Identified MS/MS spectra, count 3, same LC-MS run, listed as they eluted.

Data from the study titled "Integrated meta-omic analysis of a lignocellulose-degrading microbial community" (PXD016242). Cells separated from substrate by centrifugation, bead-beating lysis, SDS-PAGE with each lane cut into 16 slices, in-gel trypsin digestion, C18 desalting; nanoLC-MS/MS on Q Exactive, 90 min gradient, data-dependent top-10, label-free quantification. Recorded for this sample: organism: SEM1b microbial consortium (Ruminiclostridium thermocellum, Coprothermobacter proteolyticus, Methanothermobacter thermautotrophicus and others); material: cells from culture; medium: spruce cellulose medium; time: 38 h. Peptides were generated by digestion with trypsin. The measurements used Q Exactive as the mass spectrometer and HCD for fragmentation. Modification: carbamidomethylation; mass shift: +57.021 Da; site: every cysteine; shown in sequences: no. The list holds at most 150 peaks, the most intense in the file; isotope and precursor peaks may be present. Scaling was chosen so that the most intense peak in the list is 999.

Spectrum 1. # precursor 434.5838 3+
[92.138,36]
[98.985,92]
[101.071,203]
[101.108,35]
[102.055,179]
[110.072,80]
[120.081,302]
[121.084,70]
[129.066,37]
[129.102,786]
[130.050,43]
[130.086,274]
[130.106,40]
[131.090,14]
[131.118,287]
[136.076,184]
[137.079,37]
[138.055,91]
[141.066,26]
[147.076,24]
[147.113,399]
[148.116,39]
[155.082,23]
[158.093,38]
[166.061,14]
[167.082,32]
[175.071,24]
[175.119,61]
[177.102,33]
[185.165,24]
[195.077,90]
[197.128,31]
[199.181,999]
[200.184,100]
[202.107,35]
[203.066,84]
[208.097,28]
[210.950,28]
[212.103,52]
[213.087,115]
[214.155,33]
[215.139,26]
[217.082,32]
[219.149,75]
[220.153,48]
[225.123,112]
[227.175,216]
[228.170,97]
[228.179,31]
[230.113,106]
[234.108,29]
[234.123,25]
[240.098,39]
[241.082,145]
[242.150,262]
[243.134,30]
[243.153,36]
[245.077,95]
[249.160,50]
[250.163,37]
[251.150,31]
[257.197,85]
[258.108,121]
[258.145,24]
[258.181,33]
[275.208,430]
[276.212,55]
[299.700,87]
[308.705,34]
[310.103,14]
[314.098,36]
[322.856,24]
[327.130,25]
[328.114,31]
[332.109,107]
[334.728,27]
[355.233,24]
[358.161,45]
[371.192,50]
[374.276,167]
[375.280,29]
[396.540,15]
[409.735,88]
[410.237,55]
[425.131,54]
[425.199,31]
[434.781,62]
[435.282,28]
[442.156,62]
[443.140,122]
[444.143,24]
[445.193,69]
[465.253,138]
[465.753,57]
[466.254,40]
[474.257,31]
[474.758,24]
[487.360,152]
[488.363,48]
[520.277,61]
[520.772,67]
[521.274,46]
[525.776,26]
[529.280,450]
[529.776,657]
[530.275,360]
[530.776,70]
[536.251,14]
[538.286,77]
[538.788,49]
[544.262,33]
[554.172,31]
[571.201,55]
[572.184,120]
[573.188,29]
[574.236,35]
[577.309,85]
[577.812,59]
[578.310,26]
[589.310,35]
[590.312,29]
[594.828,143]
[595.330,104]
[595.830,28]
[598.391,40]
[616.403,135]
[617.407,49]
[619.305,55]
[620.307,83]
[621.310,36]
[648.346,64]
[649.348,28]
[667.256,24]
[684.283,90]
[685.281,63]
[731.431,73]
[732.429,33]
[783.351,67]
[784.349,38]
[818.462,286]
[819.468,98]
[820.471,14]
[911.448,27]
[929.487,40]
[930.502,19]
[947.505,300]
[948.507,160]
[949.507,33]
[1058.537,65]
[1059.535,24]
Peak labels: 147.113 y1, 275.208 y2, 374.276 y3, 487.360 y4, 616.403 y5, 308.705 y5^2, 731.431 y6, 818.462 y7, 409.735 y7^2, 947.505 y8, 474.257 y8^2, 538.286 y9^2, 594.828 y10^2, 227.175 b2, 355.233 b3, 129.102 y1-H2O, 130.086 y1-NH3, 257.197 y2-H2O, 258.181 y2-NH3, 598.391 y5-H2O, 299.700 y5-H2O^2, 929.487 y8-H2O, 465.253 y8-H2O^2, 1058.537 y9-NH3, 529.280 y9-H2O^2, 529.776 y9-NH3^2, 199.181 a2, 175.071 int SD-CO, 203.066 int SD, 214.155 int LQ-CO, 215.139 int EL-CO, 217.082 int ES, 225.123 int EL-H2O, 228.170 int VK, 230.113 int QE-CO, 240.098 int QE-H2O, 242.150 int LQ, 243.134 int EL, 245.077 int DE, 258.108 int QE, 314.098 int ESD-H2O, 332.109 int ESD, 358.161 int DEL, 371.192 int LQE, 445.193 int SDEL, 101.071 imm Q, 101.108 imm K, 102.055 imm E, 130.106 y1-H2O 13C, 131.090 y1-NH3 13C, 148.116 y1 13C, 200.184 a2 13C, 228.179 b2 13C, 243.153 int LQ 13C, 276.212 y2 13C, 375.280 y3 13C, 410.237 y7^2 13C, 465.753 y8-H2O^2 13C, 466.254 y8-H2O^2 13C2, 474.758 y8^2 13C, 488.363 y4 13C, 530.275 y9-NH3^2 13C, 530.776 y9-NH3^2 13C2, 538.788 y9^2 13C, 595.330 y10^2 13C, 595.830 y10^2 13C2, 617.407 y5 13C, 732.429 y6 13C, 819.468 y7 13C, 820.471 y7 13C2, 948.507 y8 13C, 949.507 y8 13C2, 1059.535 y9-NH3 13C
Sequence: ILQESDELVKK
Probability correct: 0.99
Runners-up: n/a
Mods: none
Intensity explained: 69%
Cleavages seen: 10 of 10
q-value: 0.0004
Protein's organism: Coprothermobacter proteolyticus

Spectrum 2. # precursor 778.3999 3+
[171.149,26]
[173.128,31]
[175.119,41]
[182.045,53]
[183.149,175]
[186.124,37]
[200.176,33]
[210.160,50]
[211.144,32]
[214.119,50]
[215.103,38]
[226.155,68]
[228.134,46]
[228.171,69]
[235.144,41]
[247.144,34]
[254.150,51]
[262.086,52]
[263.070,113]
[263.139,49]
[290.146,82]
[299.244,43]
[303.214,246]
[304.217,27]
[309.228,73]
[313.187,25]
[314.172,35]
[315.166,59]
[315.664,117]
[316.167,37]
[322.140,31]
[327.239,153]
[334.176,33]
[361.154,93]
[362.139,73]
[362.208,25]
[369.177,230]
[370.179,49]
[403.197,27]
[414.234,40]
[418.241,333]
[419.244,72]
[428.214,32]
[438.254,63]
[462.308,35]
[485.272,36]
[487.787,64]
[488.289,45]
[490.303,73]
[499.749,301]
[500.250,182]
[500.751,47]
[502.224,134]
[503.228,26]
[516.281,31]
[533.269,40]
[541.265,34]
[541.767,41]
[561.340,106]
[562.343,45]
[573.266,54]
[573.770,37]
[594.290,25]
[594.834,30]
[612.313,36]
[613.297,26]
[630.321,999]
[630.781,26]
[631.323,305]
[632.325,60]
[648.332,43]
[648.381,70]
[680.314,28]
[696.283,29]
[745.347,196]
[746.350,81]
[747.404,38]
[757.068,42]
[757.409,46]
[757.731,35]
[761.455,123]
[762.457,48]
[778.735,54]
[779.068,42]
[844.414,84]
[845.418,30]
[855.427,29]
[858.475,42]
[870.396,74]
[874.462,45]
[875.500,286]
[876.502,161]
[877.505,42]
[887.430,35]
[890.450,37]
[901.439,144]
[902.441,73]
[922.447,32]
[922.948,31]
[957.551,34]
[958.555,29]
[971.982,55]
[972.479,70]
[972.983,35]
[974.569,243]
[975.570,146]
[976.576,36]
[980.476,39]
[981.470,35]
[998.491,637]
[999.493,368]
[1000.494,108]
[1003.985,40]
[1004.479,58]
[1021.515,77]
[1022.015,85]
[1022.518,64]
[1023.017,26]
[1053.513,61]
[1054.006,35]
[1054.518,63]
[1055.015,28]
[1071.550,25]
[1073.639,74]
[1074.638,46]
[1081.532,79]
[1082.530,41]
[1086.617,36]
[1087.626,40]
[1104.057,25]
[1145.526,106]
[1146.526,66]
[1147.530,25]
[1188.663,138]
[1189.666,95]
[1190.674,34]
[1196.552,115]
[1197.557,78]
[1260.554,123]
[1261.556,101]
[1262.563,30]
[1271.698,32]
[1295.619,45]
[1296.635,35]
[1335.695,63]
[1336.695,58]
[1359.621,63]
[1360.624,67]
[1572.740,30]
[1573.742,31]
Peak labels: 303.214 y2, 418.241 y3, 533.269 y4, 630.321 y5, 315.664 y5^2, 745.347 y6, 844.414 y7, 901.439 y8, 998.491 y9, 499.749 y9^2, 1145.526 y10, 573.266 y10^2, 1260.554 y11, 630.781 y11^2, 1359.621 y12, 680.314 y12^2, 1572.740 y14, 922.447 y17^2, 1003.985 y18^2, 1053.513 y19^2, 228.171 b2, 327.239 b3, 490.303 b4, 561.340 b5, 761.455 b7, 875.500 b8, 438.254 b8^2, 974.569 b9, 487.787 b9^2, 1073.639 b10, 1188.663 b11, 594.834 b11^2, 1335.695 b12, 612.313 y5-H2O, 613.297 y5-NH3, 980.476 y9-H2O, 1081.532 y10-CH4SO, 541.265 y10-CH4SO^2, 1196.552 y11-CH4SO, 1295.619 y12-CH4SO, 890.450 y17-CH4SO^2, 971.982 y18-CH4SO^2, 1021.515 y19-CH4SO^2, 210.160 b2-H2O, 211.144 b2-NH3, 309.228 b3-H2O, 858.475 b8-NH3, 1271.698 b12-CH4SO, 200.176 a2, 299.244 a3, 462.308 a4, 757.068 precursor-CH4SO^3, 186.124 int NV-CO, 214.119 int NV, 215.103 int VD, 228.134 int IN, 235.144 int VY-CO, 254.150 int PGV, 263.070 int DM[Oxidation], 263.139 int VY, 313.187 int NVV, 314.172 int VVD, 315.166 int SIN, 322.140 int YAS, 334.176 int VYA, 362.139 int VDM[Oxidation], 362.208 int VVY, 369.177 int PGVD, 414.234 int SINV, 428.214 int NVVD, 304.217 y2 13C, 316.167 y5^2 13C, 370.179 int PGVD 13C, 419.244 y3 13C, 488.289 b9^2 13C, 500.250 y9^2 13C, 500.751 y9^2 13C2, 541.767 y10-CH4SO^2 13C, 562.343 b5 13C, 573.770 y10^2 13C, 631.323 y5 13C, 632.325 y5 13C2, 746.350 y6 13C, 757.409 precursor-CH4SO^3 13C, 762.457 b7 13C, 845.418 y7 13C, 876.502 b8 13C, 877.505 b8 13C2, 902.441 y8 13C, 922.948 y17^2 13C, 972.479 y18-CH4SO^2 13C, 972.983 y18-CH4SO^2 13C2, 975.570 b9 13C, 976.576 b9 13C2, 999.493 y9 13C, 1000.494 y9 13C2, 1004.479 y18^2 13C, 1022.015 y19-CH4SO^2 13C, 1022.518 y19-CH4SO^2 13C2, 1023.017 y19-CH4SO^2 13C3, 1054.006 y19^2 13C, 1074.638 b10 13C, 1082.530 y10-CH4SO 13C, 1146.526 y10 13C, 1147.530 y10 13C2, 1189.666 b11 13C, 1190.674 b11 13C2, 1197.557 y11-CH4SO 13C, 1261.556 y11 13C, 1262.563 y11 13C2, 1336.695 b12 13C, 1360.624 y12 13C, 1573.742 y14 13C
Sequence: KVVYASINVVDM[Oxidation]PGVDPDDRK
Probability correct: 0.99
Runners-up: n/a
Mods: oxidation on M12
Intensity explained: 85%
Cleavages seen: 17 of 20
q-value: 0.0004
Protein's organism: Coprothermobacter proteolyticus

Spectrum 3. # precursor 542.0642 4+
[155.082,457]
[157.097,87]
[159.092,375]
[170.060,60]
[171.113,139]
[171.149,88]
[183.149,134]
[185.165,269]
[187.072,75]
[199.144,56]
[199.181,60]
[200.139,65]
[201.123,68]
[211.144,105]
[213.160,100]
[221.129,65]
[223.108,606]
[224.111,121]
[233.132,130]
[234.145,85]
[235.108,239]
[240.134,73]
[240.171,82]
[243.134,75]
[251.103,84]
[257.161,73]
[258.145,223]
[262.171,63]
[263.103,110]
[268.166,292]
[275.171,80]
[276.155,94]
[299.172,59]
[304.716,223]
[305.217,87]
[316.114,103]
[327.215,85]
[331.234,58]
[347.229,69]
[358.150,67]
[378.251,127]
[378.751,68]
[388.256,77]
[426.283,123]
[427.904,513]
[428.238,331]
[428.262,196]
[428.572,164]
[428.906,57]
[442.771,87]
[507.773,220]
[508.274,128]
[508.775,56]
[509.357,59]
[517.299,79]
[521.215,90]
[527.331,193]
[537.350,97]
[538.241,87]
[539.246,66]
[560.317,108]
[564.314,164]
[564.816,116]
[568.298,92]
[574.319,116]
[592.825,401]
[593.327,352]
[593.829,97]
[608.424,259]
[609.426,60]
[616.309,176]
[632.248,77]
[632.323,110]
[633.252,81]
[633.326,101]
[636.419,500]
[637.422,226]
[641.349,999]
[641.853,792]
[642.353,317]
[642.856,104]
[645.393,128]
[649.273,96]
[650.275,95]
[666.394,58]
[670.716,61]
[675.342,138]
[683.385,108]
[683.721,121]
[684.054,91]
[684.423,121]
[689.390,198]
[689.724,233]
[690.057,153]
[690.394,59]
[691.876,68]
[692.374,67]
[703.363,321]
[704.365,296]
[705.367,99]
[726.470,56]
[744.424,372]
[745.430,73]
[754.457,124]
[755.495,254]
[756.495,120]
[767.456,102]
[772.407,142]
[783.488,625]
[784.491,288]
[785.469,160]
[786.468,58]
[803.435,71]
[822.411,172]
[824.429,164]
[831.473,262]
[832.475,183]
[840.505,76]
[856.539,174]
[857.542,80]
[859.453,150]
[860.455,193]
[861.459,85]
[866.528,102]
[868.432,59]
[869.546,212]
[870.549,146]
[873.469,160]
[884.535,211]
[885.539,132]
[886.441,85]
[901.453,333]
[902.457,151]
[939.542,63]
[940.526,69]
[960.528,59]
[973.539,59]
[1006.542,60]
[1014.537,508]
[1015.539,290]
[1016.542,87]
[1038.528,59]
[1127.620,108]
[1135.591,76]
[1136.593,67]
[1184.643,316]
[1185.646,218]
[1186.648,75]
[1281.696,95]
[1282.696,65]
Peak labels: 276.155 y2, 616.309 y5, 772.407 y6, 258.145 y6^3, 901.453 y7, 1014.537 y8, 507.773 y8^2, 1127.620 y9, 564.314 y9^2, 1184.643 y10, 592.825 y10^2, 1281.696 y11, 641.349 y11^2, 427.904 y11^3, 691.876 y12^2, 689.390 y18^3, 157.097 b2, 426.283 b4, 262.171 b5^2, 636.419 b6, 783.488 b7, 884.535 b8, 442.771 b8^2, 223.108 y3-NH3^2, 866.528 b8-H2O, 608.424 a6, 755.495 a7, 856.539 a8, 155.082 int PG, 171.113 int GI, 183.149 int PI-CO, 211.144 int PI, 243.134 int IE, 268.166 int PGI, 327.215 int GIR, 666.394 int PGIIER, 159.092 imm W, 428.238 y11^3 13C, 428.572 y11^3 13C2, 428.906 y11^3 13C3, 508.274 y8^2 13C, 508.775 y8^2 13C2, 564.816 y9^2 13C, 593.327 y10^2 13C, 593.829 y10^2 13C2, 609.426 a6 13C, 637.422 b6 13C, 641.853 y11^2 13C, 642.353 y11^2 13C2, 642.856 y11^2 13C3, 689.724 y18^3 13C, 690.057 y18^3 13C2, 690.394 y18^3 13C3, 692.374 y12^2 13C, 756.495 a7 13C, 784.491 b7 13C, 857.542 a8 13C, 885.539 b8 13C, 902.457 y7 13C, 1015.539 y8 13C, 1016.542 y8 13C2, 1185.646 y10 13C, 1186.648 y10 13C2, 1282.696 y11 13C
Sequence: VGIRPIFTPGIIERPGWEK
Probability correct: 0.99
Runners-up: n/a
Mods: none
Intensity explained: 60%
Cleavages seen: 14 of 18
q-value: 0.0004
Protein's organism: Coprothermobacter proteolyticus
Further peaks fit a co-eluting peptide: RTVAVNLEGIENALK (3+, m/z 542.98): 331.234 y3, 428.262 b4, 527.331 b5, 574.319 y5, 744.424 y7, 754.457 b7, 873.469 y8, 940.526 b9